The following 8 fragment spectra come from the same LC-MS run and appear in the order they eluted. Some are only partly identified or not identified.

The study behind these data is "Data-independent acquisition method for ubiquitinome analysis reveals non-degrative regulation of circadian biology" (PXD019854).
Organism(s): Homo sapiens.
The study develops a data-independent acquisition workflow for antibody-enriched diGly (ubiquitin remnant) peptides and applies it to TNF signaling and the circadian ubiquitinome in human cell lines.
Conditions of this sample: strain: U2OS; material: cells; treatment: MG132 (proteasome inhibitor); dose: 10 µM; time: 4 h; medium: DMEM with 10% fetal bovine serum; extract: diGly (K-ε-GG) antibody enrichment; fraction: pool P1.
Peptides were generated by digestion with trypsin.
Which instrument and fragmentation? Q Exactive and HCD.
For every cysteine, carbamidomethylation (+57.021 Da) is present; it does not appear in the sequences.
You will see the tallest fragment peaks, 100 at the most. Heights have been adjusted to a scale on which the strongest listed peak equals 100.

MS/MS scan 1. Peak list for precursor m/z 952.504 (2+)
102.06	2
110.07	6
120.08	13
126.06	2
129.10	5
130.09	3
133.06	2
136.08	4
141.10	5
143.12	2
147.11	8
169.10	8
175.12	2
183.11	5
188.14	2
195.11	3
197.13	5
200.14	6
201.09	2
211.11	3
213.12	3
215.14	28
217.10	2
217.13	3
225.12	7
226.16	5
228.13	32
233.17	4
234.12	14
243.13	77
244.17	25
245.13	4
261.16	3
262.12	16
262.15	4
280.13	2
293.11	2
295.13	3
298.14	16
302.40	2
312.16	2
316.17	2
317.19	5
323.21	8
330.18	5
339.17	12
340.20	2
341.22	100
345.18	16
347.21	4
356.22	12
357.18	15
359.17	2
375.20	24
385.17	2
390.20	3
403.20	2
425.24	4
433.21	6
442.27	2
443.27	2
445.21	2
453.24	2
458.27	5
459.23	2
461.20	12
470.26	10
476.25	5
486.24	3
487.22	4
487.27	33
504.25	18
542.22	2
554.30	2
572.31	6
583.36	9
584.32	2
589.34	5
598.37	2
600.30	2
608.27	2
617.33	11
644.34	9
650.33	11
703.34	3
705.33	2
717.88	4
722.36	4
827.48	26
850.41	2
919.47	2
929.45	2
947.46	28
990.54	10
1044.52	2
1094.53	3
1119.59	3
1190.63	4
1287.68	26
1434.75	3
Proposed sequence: IEINFPAEYPFK[GG]PPK [0.99]
Observed mass: 1902.993 Da
Identified fragments: 147.11 [y1] | 244.17 [y2] | 341.22 [y3] | 583.36 [y4] | 827.48 [y6] | 990.54 [y7] | 1119.59 [y8] | 1190.63 [y9] | 1287.68 [y10] | 644.34 [y10++] | 1434.75 [y11] | 717.88 [y11++] | 243.13 [b2] | 356.22 [b3] | 470.26 [b4] | 617.33 [b5] | 129.10 [y1-H2O] | 130.09 [y1-NH3] | 226.16 [y2-H2O] | 323.21 [y3-H2O] | 225.12 [b2-H2O] | 453.24 [b4-NH3] | 600.30 [b5-NH3] | 215.14 [a2] | 442.27 [a4] | 589.34 [a5] | 141.10 [int. PA-CO] | 169.10 [int. PA] | 195.11 [int. PP] | 200.14 [int. IN-CO] | 201.09 [int. AE] | 217.13 [int. FP-CO] | 228.13 [int. IN] | 234.12 [int. NF-CO] | 245.13 [int. FP] | 262.12 [int. NF] | 280.13 [int. PAE-H2O] | 293.11 [int. EY] | 298.14 [int. PAE] | 316.17 [int. FPA] | 339.17 [int. EIN-H2O] | 340.20 [int. K[GG]P] | 357.18 [int. EIN] | 359.17 [int. NFP] | 375.20 [int. INF] | 445.21 [int. FPAE] | 461.20 [int. PAEY] | 487.27 [int. PFK[GG]] | 504.25 [int. EINF] | 650.33 [int. YPFK[GG]] | 705.33 [int. PAEYPF] | 102.06 [imm(E)] | 120.08 [imm(F)] | 136.08 [imm(Y)]

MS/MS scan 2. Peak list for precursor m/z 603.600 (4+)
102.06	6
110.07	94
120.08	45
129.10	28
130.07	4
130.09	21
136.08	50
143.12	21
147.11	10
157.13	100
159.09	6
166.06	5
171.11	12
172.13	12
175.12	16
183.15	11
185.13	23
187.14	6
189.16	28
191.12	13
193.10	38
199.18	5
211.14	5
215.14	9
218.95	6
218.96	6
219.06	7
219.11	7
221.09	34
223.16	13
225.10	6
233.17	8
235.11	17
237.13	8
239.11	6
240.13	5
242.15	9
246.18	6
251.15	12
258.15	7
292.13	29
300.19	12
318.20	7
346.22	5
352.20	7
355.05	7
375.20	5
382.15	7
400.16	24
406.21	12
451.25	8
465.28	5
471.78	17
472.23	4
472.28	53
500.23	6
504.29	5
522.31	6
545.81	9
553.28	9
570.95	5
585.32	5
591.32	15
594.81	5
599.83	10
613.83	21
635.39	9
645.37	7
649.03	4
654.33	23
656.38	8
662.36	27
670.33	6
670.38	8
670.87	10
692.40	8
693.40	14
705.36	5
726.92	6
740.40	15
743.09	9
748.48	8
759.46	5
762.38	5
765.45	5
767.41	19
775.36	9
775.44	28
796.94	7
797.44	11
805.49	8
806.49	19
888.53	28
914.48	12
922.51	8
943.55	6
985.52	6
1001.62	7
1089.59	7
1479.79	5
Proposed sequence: AIGIITHILPEDHLLLASSK[GG]R [0.99]
Observed mass: 2410.371 Da
Identified fragments: 175.12 [y1] | 504.29 [y3] | 591.32 [y4] | 662.36 [y5] | 775.44 [y6] | 888.53 [y7] | 1001.62 [y8] | 1479.79 [y12] | 740.40 [y12++] | 796.94 [y13++] | 743.09 [y19+++] | 185.13 [b2] | 242.15 [b3] | 157.13 [a2] | 352.20 [int. ITH] | 465.28 [int. IITH] | 705.36 [int. PEDHLL] | 102.06 [imm(E)] | 110.07 [imm(H)] | 797.44 [y13++ 13C]

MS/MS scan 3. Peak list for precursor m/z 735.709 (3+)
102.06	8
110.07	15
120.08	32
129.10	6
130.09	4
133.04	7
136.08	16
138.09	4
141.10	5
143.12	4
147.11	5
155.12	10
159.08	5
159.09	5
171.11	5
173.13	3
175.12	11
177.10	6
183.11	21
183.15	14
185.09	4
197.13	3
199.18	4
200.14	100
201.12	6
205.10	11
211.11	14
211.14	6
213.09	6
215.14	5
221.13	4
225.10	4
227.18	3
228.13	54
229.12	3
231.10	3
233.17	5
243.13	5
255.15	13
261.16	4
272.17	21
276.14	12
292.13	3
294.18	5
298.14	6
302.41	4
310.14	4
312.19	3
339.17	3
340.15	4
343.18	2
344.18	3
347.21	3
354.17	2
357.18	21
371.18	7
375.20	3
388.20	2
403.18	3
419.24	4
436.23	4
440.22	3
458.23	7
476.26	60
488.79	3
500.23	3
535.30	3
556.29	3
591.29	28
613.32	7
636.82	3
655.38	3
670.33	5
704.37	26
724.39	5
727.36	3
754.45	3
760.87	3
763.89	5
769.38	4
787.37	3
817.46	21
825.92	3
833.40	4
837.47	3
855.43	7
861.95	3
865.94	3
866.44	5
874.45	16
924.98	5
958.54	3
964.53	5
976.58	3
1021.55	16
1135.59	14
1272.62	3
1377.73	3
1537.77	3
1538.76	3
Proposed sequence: NLETPLCK[GG]NGFLLDGFPR [0.99]
Observed mass: 2204.105 Da
Identified fragments: 175.12 [y1] | 272.17 [y2] | 419.24 [y3] | 476.26 [y4] | 591.29 [y5] | 704.37 [y6] | 817.46 [y7] | 964.53 [y8] | 1021.55 [y9] | 1135.59 [y10] | 1377.73 [y11] | 1537.77 [y12] | 769.38 [y12++] | 825.92 [y13++] | 874.45 [y14++] | 924.98 [y15++] | 228.13 [b2] | 357.18 [b3] | 458.23 [b4] | 255.15 [y2-NH3] | 344.18 [y6-NH3++] | 760.87 [y12-NH3++] | 865.94 [y14-NH3++] | 211.11 [b2-NH3] | 339.17 [b3-H2O] | 340.15 [b3-NH3] | 440.22 [b4-H2O] | 200.14 [a2] | 183.15 [int. PL-CO] | 199.18 [int. LL-CO] | 201.12 [int. LD-CO] | 211.14 [int. PL] | 213.09 [int. ET-H2O] | 215.14 [int. LE-CO] | 227.18 [int. LL] | 229.12 [int. LD] | 231.10 [int. ET] | 243.13 [int. LE] | 294.18 [int. TPL-H2O] | 312.19 [int. TPL] | 371.18 [int. PLC] | 403.18 [int. CK[GG]] | 613.32 [int. PLCK[GG]] | 727.36 [int. PLCK[GG]N] | 102.06 [imm(E)] | 120.08 [imm(F)] | 133.04 [imm(C(cam))] | 866.44 [y14-NH3++ 13C] | 1538.76 [y12 13C]
Likely co-fragmented peptide: FGAVFLWDSGSSVGEITGHNK (3+, m/z 736.69): 147.11 [y1] | 205.10 [b2] | 261.16 [y2] | 276.14 [b3] | 375.20 [b4] | 556.29 [y5] | 855.43 [y8] | 1272.62 [y13]

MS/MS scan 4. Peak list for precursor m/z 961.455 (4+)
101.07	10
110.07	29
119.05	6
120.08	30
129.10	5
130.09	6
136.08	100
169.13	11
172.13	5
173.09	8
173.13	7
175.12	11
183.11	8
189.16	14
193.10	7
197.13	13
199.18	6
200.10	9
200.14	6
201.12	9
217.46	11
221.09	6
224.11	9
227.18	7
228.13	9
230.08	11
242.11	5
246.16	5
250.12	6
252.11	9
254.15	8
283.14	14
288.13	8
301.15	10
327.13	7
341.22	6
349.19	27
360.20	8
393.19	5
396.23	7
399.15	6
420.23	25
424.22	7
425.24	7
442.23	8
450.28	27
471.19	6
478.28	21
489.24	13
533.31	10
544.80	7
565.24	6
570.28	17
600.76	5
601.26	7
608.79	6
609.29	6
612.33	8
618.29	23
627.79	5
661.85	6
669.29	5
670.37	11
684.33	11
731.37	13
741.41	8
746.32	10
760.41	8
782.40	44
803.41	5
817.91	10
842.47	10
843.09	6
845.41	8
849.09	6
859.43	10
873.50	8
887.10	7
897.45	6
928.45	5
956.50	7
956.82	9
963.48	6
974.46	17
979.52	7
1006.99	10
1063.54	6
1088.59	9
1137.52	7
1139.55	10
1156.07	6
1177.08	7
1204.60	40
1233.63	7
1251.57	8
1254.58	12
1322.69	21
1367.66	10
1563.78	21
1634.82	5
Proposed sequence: ISATSIFFESM[Oxidation]PYK[GG]VNPDTGYINYDQLEENAR [0.90]
Observed mass: 3841.791 Da
Identified fragments: 175.12 [y1] | 246.16 [y2] | 360.20 [y3] | 489.24 [y4] | 618.29 [y5] | 731.37 [y6] | 859.43 [y7] | 974.46 [y8] | 1137.52 [y9] | 1251.57 [y10] | 201.12 [b2] | 601.26 [y5-NH3] | 183.11 [b2-H2O] | 254.15 [b3-H2O] | 442.23 [b5-H2O] | 173.13 [a2] | 327.13 [int. NPD] | 101.07 [imm(Q)] | 120.08 [imm(F)] | 136.08 [imm(Y)]

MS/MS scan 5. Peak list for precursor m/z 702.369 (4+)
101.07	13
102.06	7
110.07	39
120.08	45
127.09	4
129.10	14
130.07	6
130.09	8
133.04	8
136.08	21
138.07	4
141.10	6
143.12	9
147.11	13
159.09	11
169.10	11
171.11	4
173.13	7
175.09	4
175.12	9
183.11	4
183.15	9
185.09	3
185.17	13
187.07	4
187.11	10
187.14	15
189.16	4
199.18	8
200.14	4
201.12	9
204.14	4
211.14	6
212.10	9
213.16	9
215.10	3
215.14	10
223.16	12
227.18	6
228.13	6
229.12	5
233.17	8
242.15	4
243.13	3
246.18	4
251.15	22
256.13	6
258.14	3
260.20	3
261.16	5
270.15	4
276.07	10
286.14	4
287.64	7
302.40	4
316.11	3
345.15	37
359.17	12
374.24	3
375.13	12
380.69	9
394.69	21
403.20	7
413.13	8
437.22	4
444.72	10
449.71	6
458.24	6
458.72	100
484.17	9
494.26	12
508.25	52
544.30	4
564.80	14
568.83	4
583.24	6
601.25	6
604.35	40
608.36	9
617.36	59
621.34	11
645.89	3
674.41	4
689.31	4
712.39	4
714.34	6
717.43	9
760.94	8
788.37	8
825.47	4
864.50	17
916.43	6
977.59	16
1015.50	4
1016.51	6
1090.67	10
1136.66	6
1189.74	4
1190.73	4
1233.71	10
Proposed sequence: EGEDAVIVCDVVSSLPPTIIWK[GG]HK [0.90]
Observed mass: 2805.447 Da
Identified fragments: 147.11 [y1] | 712.39 [y4] | 825.47 [y5] | 1136.66 [y8] | 568.83 [y8++] | 1233.71 [y9] | 617.36 [y9++] | 760.94 [y12++] | 187.07 [b2] | 316.11 [b3] | 601.25 [b6] | 714.34 [b7] | 129.10 [y1-H2O] | 130.09 [y1-NH3] | 608.36 [y9-H2O++] | 413.13 [b4-H2O] | 484.17 [b5-H2O] | 583.24 [b6-H2O] | 102.06 [a1] | 286.14 [int. DAV] | 375.13 [int. VCD] | 110.07 [imm(H)] | 133.04 [imm(C(cam))] | 159.09 [imm(W)]

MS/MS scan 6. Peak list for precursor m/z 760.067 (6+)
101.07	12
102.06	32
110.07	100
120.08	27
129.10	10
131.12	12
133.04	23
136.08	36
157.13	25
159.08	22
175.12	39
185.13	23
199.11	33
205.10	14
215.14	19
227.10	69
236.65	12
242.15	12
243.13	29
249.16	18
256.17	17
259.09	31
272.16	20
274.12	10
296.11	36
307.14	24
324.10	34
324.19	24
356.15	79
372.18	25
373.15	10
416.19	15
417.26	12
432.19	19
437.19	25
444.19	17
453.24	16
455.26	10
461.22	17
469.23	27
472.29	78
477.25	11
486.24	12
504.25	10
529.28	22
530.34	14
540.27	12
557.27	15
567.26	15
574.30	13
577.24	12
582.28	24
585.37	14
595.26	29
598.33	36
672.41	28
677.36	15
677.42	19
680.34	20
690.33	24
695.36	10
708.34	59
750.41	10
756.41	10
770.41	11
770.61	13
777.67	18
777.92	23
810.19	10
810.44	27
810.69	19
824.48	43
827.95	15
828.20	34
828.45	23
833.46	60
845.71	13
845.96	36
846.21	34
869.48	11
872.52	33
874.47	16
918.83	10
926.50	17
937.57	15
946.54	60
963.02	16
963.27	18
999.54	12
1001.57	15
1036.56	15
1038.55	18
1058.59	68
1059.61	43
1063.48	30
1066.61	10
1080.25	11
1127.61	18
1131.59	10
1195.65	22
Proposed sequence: TGLCYLPEELAALQK[GG]LEHLSVSHNNLTTLHGELSSLPSLR [0.99]
Observed mass: 4554.358 Da
Identified fragments: 175.12 [y1] | 472.29 [y4] | 236.65 [y4++] | 585.37 [y5] | 672.41 [y6] | 872.52 [y8] | 1001.57 [y9] | 1058.59 [y10] | 1195.65 [y11] | 598.33 [y11++] | 869.48 [y16++] | 926.50 [y17++] | 1038.55 [y19++] | 918.83 [y25+++] | 999.54 [y26+++] | 159.08 [b2] | 272.16 [b3] | 432.19 [b4] | 595.26 [b5] | 708.34 [b6] | 1063.48 [b9] | 455.26 [y4-NH3] | 577.24 [b5-H2O] | 690.33 [b6-H2O] | 567.26 [a5] | 680.34 [a6] | 256.17 [int. LAA] | 356.15 [int. PEE] | 372.18 [int. EEL] | 437.19 [int. LCY] | 469.23 [int. LPEE] | 540.27 [int. PEELA] | 101.07 [imm(Q)] | 102.06 [imm(E)] | 110.07 [imm(H)] | 133.04 [imm(C(cam))] | 136.08 [imm(Y)]
Likely co-fragmented peptide: FGANAILGVSLAVCK (2+, m/z 760.42): 205.10 [b2] | 307.14 [y2] | 461.22 [b5] | 477.25 [y4] | 574.30 [b6] | 677.36 [y6] | 833.46 [y8] | 946.54 [y9]

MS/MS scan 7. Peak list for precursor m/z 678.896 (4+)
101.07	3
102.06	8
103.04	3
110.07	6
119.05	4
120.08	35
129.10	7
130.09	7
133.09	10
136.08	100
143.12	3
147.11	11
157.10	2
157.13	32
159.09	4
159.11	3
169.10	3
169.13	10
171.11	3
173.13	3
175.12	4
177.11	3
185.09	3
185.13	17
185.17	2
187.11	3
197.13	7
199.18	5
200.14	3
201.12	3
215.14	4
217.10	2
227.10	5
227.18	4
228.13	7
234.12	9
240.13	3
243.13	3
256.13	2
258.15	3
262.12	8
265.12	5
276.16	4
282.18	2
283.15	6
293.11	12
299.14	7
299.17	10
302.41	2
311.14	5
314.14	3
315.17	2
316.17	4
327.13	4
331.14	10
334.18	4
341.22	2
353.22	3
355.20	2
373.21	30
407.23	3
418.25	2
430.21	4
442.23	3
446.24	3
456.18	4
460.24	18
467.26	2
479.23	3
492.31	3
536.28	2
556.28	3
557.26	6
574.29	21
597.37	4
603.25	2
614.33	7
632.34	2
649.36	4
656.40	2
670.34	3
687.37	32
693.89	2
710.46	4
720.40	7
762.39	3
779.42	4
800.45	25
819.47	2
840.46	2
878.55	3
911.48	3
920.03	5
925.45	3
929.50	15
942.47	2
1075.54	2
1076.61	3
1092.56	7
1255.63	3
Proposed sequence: IAGK[GG]IIPAIATTTATVSGLVALEM[Oxidation]IK [0.90]
Observed mass: 2711.555 Da
Identified fragments: 147.11 [y1] | 407.23 [y3] | 536.28 [y4] | 649.36 [y5] | 720.40 [y6] | 819.47 [y7] | 1076.61 [y10] | 185.13 [b2] | 597.37 [b5] | 710.46 [b6] | 878.55 [b8] | 129.10 [y1-H2O] | 130.09 [y1-NH3] | 656.40 [y6-CH4SO] | 467.26 [b4-NH3] | 157.13 [a2] | 102.06 [imm(E)]

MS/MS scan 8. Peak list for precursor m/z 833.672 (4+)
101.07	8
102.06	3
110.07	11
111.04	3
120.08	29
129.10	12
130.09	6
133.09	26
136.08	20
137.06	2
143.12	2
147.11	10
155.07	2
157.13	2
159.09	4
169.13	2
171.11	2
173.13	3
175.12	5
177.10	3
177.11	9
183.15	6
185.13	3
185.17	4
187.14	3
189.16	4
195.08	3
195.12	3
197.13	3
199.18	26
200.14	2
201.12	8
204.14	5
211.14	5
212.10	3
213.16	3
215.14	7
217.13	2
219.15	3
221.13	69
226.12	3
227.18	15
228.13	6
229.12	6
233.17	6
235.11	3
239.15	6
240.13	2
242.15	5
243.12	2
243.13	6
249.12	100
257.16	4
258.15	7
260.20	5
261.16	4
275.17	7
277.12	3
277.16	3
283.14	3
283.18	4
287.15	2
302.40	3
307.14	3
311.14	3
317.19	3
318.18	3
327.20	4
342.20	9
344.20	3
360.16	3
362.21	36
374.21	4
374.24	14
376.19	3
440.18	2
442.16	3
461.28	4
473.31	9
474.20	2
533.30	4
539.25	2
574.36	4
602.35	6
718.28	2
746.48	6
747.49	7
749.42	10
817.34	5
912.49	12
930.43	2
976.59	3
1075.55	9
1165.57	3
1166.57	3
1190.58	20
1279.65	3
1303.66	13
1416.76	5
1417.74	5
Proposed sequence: LLVELGFSK[GG]VFQAENPFDFM[Oxidation]ENISLEGK [0.35]; else LLVELGFSKVFQAENPFDFM[Oxidation]ENISLEGK[GG] [0.20]
Observed mass: 3330.659 Da
Identified fragments (top candidate): 147.11 [y1] | 204.14 [y2] | 533.30 [y5] | 227.18 [b2] | 129.10 [y1-H2O] | 130.09 [y1-NH3] | 258.15 [y5-H2O++] | 1165.57 [y10-H2O] | 199.18 [a2] | 101.07 [imm(Q)] | 102.06 [imm(E)] | 120.08 [imm(F)] | 1166.57 [y10-H2O 13C]
Likely co-fragmented peptide: TFIIDYYFEVVQK (2+, m/z 832.93): 249.12 [b2] | 275.17 [y2] | 362.21 [b3] | 374.24 [y3] | 473.31 [y4] | 602.35 [y5] | 749.42 [y6] | 912.49 [y7] | 1075.55 [y8] | 1190.58 [y9] | 1303.66 [y10]